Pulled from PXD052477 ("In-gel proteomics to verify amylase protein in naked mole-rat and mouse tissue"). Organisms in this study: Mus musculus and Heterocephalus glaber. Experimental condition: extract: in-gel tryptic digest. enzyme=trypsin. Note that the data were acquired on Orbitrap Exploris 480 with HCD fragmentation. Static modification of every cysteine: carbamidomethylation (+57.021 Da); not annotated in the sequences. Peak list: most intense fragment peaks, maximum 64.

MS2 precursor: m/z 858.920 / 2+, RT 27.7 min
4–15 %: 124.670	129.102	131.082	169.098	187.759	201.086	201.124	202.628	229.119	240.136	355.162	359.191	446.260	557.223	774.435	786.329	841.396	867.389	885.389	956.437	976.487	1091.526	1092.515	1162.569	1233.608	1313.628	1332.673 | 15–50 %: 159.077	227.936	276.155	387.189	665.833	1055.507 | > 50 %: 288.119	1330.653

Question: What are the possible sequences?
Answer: SAEVPAAN[+0.9840]SDQTVAVKE (confidence 95%)

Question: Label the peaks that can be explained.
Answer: 276.155 = y_2 +KE | 446.260 = y_4 +AV | 774.435 = y_7 +QTV | 976.487 = y_9 +SD | 1091.526 = y_10 +N[+0.9840] | 1162.569 = y_11 +A | 1233.608 = y_12 +A | 1330.653 = y_13 +P | 665.833 = y_13++ | 159.077 = b_2 +SA | 288.119 = b_3 +E | 387.189 = b_4 +V | 1313.628 = y_13-NH3 | 131.082 = a_2 | 359.191 = a_4 | 169.098 = internal PA | 201.086 = internal AE | 201.124 = internal TV | 229.119 = internal EV | 240.136 = internal PAA | 355.162 = internal PAAN[+0.9840] | 557.223 = internal PAAN[+0.9840]SD